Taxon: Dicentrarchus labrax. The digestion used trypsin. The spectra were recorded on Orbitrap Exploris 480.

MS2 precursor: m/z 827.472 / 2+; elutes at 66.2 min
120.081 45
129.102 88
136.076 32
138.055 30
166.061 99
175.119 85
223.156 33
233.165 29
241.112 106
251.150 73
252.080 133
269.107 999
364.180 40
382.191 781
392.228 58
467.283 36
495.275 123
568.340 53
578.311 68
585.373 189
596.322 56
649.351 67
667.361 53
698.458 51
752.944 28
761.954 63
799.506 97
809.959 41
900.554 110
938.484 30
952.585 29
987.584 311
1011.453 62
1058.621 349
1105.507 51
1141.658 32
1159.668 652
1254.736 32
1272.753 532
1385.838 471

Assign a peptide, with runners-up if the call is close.
#1 MHLLTASTTIPTVLR	0.99

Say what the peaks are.
175.119: y1
223.156: internal HL-CO
241.112: a2
251.150: internal HL
269.107: b2
364.180: b3-H2O
382.191: b3
467.283: a4
495.275: b4
568.340: y5-NH3
578.311: b5-H2O
585.373: y5
596.322: b5
649.351: b6-H2O
667.361: b6
698.458: y6
752.944: y14-H2O++
761.954: y14++
799.506: y7
900.554: y8
938.484: b9-H2O
987.584: y9
1058.621: y10
1141.658: y11-H2O
1159.668: y11
1254.736: y12-H2O
1272.753: y12
1385.838: y13